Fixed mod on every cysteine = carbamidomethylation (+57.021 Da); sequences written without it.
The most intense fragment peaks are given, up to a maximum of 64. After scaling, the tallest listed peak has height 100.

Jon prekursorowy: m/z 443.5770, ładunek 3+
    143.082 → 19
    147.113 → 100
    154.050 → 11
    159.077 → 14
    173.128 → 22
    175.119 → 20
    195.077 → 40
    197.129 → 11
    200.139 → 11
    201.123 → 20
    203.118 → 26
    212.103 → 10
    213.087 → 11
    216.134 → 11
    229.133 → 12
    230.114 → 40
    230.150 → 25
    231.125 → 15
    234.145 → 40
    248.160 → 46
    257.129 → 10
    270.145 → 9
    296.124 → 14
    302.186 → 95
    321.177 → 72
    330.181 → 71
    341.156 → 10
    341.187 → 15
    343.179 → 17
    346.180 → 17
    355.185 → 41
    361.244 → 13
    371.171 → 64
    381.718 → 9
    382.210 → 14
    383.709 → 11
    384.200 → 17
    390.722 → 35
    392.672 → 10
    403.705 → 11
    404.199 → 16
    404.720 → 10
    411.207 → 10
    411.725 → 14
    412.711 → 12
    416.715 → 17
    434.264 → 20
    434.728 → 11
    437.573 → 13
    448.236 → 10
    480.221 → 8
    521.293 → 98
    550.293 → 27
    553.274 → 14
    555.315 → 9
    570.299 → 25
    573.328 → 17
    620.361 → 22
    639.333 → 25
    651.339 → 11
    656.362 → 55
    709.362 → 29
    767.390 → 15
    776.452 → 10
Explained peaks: y_1 +K at 147.113; y_2 +S at 234.145; y_3 +S at 321.177; y_4 +L at 434.264; y_5 +S at 521.293; y_6 +V at 620.361; y_7 +K[Formyl] at 776.452; y_10++ +HGE at 550.293; b_2 +TK at 230.150; b_5 +HGE at 553.274; b_6 +K[Formyl] at 709.362; b_6++ at 355.185; b_7++ +V at 404.720; b_8++ +S at 448.236; y_2-H2O at 216.134; b_6-H2O++ at 346.180; parent-H2O+++ at 437.573; internal-HGEK[Formyl] at 480.221
Candidate: TKHGEK[Formyl]VSLSSK
Certainty: 90%
Precursor mass error: -0.3 ppm; Matched intensity: 36%; Backbone bonds with an ion: 8 of 11; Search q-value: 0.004; From protein: DNA repair protein RAD50 (RAD50, Q92878); Location: 121-132; Neutral mass: 1327.709 Da; Stretches of unproven order: T1-K2, H3-E5

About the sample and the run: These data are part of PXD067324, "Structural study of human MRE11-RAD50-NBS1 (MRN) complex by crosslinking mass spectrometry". Organism of origin: Homo sapiens. Crosslinking mass spectrometry of purified recombinant human MRE11-RAD50-NBS1 (MRN) complex bound to DNA in the presence of ATM, to support cryo-EM structural models of DNA end sensing. One crosslinked gel sample was injected twice with two stepped collision energy settings. The digesting enzyme was trypsin. Instrument for these spectra: Orbitrap Exploris 480. Fragments with a clear isotope pattern were recalculated as singly charged ions.